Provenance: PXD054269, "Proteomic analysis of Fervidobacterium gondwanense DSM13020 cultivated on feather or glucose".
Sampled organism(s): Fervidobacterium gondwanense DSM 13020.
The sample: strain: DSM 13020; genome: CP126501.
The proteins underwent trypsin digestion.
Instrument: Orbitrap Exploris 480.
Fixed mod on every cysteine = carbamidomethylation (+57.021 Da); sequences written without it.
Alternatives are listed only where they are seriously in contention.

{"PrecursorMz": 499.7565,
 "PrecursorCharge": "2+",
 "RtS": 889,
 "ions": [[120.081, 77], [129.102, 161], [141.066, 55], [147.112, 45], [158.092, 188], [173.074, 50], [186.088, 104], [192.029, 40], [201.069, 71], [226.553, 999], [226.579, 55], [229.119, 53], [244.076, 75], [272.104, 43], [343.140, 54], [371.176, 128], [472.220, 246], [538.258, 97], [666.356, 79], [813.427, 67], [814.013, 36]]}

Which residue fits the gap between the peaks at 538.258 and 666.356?
The gap is 128.098, which matches lysine (K), residue mass 128.095.

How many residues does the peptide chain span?
Residue count: 8.

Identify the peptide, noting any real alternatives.
NAFKYNNK
Probability correct: 99%

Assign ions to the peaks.
  120.081 F immonium
  129.102 y1-H2O
  147.112 y1
  158.092 a2
  186.088 b2
  538.258 y4
  666.356 y5
  813.427 y6

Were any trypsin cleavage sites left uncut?
1 missed, following K4.

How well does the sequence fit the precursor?
Calculated m/z 499.7563 implies an error of +0.3 ppm.